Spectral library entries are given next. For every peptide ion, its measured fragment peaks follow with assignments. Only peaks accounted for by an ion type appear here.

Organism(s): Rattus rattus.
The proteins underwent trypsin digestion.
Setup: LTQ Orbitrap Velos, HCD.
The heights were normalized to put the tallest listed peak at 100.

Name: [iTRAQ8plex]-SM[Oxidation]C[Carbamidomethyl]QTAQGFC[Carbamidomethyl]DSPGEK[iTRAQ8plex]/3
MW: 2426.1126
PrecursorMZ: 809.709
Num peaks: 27
101.07 23 Q immonium
133.04 100 C(cam) immonium
284.12 33 PGE internal
305.21 21 tag ion
345.09 13 C[Carbamidomethyl]DS-H2O internal
363.10 35 C[Carbamidomethyl]DS internal
367.72 32 y4++
392.24 55 b1
451.32 91 y1
475.28 23 b2-CH4SO
539.28 61 b2
540.27 17 b2 13C
635.32 18 b3-CH4SO
637.38 60 y3
671.32 13 a3
699.31 30 b3
734.43 96 y4
735.45 25 y4 13C
763.37 34 b4-CH4SO
821.46 17 y5
827.37 29 b4
864.40 12 b5-CH4SO
910.40 23 b5-H2O
928.41 18 b5
935.46 27 b6-CH4SO
999.45 21 b6
1063.51 14 b7-CH4SO
Assignment confidence: confident

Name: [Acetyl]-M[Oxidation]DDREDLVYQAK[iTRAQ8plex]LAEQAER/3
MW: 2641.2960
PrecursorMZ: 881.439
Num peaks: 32
101.07 14 Q immonium
112.09 14 R-NH3 immonium
136.08 92 Y immonium
158.09 18 y1-NH3
175.12 100 y1
190.05 20 b1
201.09 15 AE internal
231.06 7 DD internal
241.08 8 b2-CH4SO
287.14 10 y2-NH3
292.13 24 YQ internal
304.16 19 y2
311.14 9 AEQ-H2O internal
329.14 13 AEQ internal
358.17 11 y3-NH3
375.20 13 y3
401.18 13 DRE internal
485.25 8 y4-H2O
486.23 10 y4-NH3
503.26 48 y4
512.21 11 b4-CH4SO
516.20 21 DDRE internal
632.30 22 y5
703.34 61 y6
756.28 75 b6-CH4SO
816.42 55 y7
820.28 26 b6
869.36 39 b7-CH4SO
933.36 24 b7
968.43 39 b8-CH4SO
1032.43 16 b8
1131.49 12 b9-CH4SO
Assignment confidence: confident